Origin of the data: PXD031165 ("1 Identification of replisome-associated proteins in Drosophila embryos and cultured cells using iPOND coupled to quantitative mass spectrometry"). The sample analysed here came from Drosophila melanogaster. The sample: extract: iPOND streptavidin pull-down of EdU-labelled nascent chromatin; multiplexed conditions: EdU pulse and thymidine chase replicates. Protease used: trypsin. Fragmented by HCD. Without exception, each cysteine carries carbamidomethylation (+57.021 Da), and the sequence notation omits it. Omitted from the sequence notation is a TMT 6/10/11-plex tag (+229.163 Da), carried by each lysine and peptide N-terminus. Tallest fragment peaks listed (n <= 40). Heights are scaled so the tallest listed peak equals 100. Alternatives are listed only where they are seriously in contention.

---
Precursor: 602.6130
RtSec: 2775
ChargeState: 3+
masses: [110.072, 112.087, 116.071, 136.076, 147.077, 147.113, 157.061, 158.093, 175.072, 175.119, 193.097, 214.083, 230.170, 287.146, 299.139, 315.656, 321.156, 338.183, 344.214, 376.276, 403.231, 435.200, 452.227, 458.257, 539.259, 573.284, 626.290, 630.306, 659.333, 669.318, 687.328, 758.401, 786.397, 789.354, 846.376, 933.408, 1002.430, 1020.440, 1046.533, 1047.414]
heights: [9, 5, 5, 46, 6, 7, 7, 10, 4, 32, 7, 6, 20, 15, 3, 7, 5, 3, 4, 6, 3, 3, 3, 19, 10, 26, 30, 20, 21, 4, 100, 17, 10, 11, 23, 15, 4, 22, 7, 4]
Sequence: GGNDGGVSSGYSSNYR (high)
PTMs: only the fixed ones
Theoretical neutral mass: 1804.8179 Da
Cleavages seen: 14 of 15
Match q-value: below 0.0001
Observed mass: 1804.817 Da
Stretches of unproven order: G1-G2
What each peak is:
112.087  R-17 immonium
136.076  Y immonium
147.077  internal-SS-28
157.061  internal-SS-18
158.093  y1-17
175.072  internal-SS
175.119  y1
230.170  whole tag
321.156  y2-17
338.183  y2
344.214  b2
435.200  y3-17
452.227  y3
458.257  b3
539.259  y4
573.284  b4
626.290  y5
630.306  b5
659.333  a6
669.318  b6-18
687.328  b6
758.401  a7
786.397  b7
789.354  y6
846.376  y7
933.408  y8
1002.430  y9-18
1020.440  y9